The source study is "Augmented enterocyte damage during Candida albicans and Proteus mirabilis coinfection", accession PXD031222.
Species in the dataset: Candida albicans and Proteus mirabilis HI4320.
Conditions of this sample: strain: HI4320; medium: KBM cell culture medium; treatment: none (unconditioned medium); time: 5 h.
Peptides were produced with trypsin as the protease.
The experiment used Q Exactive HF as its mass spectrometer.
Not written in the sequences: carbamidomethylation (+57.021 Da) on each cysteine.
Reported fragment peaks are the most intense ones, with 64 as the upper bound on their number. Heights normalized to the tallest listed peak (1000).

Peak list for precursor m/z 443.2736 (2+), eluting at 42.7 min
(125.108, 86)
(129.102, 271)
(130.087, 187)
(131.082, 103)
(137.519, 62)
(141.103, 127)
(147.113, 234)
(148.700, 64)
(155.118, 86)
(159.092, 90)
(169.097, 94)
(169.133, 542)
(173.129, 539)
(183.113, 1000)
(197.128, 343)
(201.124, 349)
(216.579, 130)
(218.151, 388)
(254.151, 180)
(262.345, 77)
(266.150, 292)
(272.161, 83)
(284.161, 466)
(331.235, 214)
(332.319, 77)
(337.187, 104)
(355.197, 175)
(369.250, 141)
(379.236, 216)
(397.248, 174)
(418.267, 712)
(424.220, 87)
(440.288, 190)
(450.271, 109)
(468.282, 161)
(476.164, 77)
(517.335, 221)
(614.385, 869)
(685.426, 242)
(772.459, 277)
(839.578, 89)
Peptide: LSAPVSLAK
Est. probability: 99%
Competing matches: none
Chemical formula: C40H72N10O12
Calculated mass: 884.5331 Da
Precursor error: -0.5 ppm
Bonds covered: 8 of 8
Taxon: Proteus mirabilis
Neutral mass: 884.533 Da
Order not shown by the fragments: none
Peak labels: 129.102 y1-H2O | 130.087 y1-NH3 | 141.103 internal AP-CO | 147.113 y1 | 169.097 internal AP | 169.133 internal PV-CO | 173.129 a2 | 183.113 b2-H2O | 197.128 internal PV | 201.124 b2 | 218.151 y2 | 254.151 b3-H2O | 266.150 internal PVS-H2O | 272.161 b3 | 284.161 internal PVS | 331.235 y3 | 355.197 internal SAPV | 397.248 internal PVSL | 418.267 y4 | 440.288 a5 | 450.271 b5-H2O | 468.282 b5 | 517.335 y5 | 614.385 y6 | 685.426 y7 | 772.459 y8